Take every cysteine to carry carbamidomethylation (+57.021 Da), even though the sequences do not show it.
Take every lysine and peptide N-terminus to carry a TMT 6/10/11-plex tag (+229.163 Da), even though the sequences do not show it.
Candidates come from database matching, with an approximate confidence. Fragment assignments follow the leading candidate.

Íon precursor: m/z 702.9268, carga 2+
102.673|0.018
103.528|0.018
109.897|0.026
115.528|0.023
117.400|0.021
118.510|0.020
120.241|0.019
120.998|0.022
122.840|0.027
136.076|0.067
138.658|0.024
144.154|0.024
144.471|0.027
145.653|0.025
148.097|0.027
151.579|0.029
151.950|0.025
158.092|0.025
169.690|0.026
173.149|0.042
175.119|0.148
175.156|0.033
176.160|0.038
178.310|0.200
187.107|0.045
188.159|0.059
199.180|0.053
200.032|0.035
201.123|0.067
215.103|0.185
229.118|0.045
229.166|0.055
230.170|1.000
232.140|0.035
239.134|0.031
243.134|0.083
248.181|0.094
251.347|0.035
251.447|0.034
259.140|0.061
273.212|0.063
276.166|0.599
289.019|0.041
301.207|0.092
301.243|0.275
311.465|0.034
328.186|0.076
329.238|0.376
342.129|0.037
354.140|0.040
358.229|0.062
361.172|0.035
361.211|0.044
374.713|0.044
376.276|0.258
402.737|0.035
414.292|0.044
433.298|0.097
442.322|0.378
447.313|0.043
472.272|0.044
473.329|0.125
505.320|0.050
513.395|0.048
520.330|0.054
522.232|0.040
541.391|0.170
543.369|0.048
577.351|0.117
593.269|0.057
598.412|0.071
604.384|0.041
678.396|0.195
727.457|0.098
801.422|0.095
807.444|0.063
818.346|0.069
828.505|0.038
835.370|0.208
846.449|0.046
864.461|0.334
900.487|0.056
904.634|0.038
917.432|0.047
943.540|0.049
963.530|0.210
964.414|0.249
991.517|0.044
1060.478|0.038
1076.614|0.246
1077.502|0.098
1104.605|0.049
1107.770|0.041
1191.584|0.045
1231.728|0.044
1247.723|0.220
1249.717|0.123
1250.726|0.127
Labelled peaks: 376.28 is y1; 433.30 is y2; 520.33 is y3; 577.35 is y4; 678.40 is y5; 807.44 is y6; 864.46 is y7; 963.53 is y8; 1076.61 is y9; 329.24 is b1; 442.32 is b2; 541.39 is b3; 598.41 is b4; 727.46 is b5; 828.51 is b6; 846.45 is y7-H2O; 301.24 is a1; 513.40 is a3; 230.17 is whole tag
Peptide: VLVGETGSGK (99%)
Modified residues: only the fixed ones
Formula: C56[13C]8H111N13[15N]2O19
Monoisotopic mass: 1403.8390 Da
Matched intensity: 44%
Bond coverage: 9 of 9
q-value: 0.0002

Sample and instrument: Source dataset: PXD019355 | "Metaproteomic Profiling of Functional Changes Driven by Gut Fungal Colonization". Source organism: Mus musculus. Conditions of this sample: material: jejunal tissue. Digested with trypsin. Recorded with HCD fragmentation (instrument: Orbitrap Fusion Lumos).